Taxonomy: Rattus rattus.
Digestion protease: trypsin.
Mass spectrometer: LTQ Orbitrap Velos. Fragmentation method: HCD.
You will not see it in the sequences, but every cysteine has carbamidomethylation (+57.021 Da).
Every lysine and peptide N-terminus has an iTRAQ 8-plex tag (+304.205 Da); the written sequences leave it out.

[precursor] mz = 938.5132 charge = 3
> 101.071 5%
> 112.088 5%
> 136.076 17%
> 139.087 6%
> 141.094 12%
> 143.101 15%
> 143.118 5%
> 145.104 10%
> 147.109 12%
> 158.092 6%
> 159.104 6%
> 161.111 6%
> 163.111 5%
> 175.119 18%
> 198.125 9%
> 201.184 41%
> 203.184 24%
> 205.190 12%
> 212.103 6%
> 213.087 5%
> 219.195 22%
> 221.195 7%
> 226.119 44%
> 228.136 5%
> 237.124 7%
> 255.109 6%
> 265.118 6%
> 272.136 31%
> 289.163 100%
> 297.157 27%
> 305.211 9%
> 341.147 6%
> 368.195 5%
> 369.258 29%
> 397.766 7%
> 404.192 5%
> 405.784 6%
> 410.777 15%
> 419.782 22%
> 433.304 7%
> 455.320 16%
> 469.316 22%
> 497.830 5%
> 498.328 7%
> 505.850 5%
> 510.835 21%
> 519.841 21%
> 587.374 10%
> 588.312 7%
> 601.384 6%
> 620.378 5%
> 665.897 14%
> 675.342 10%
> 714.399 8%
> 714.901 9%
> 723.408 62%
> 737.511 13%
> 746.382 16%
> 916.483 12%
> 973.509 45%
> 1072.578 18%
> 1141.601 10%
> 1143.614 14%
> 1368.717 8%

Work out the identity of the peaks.
- y1, 175.119
- y2, 289.163
- y3, 404.192
- y5, 588.312
- y6, 675.342
- y7, 746.382
- y9, 916.483
- y10, 973.509
- y11, 1072.578
- y12, 1143.614
- y14, 1368.717
- b1, 737.511
- b1++, 369.258
- b2++, 419.782
- b3++, 469.316
- b4++, 519.841
- b5++, 601.384
- b6++, 665.897
- b7++, 723.408
- y1-NH3, 158.092
- y2-NH3, 272.136
- b2-H2O++, 410.777
- b4-H2O++, 510.835
- b7-H2O++, 714.399
- b7-NH3++, 714.901
- internal-PQ-CO, 198.125
- internal-DP, 213.087
- internal-PQ, 226.119
- internal-AVG, 228.136
- internal-TY-CO, 237.124
- internal-TY, 265.118
- internal-PQA, 297.157
- internal-DPQ, 341.147
- Q immonium, 101.071
- R-NH3 immonium, 112.088
- Y immonium, 136.076
- whole tag, 305.211

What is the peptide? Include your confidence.
KTVTYEDPQAVGGLASALDNR
Chance of being right: 99%

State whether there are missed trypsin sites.
1 (after K1).

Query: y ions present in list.
y1, y2, y3, y5, y6, y7, y9, y10, y11, y12 and y14.

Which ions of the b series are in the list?
b1, b2, b3, b4, b5, b6 and b7.

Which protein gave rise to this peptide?
Target of myb1 like 2 membrane trafficking protein (Tom1l2, A0A8I5ZP70, Rattus norvegicus), residues 400 to 420 (shared; other genes: 1).